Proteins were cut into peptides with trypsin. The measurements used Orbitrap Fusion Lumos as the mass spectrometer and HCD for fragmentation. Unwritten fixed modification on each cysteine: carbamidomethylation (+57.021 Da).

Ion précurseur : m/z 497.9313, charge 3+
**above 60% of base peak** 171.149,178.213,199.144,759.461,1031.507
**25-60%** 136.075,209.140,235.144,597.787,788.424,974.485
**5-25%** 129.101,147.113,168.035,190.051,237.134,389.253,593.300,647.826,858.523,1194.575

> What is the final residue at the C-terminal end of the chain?
The residue is lysine (K).

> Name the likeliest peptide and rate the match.
VVVYGGEGDNLK[+114.0429]K
Confidence: 0.99

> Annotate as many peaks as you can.
y1 = 147.113, y2 = 389.253, y6 = 788.424, y8 = 974.485, y9 = 1031.507, y10 = 1194.575, y10²⁺ = 597.787, b2 = 199.144, y1-H2O = 129.101, a2 = 171.149, Imm-Y = 136.075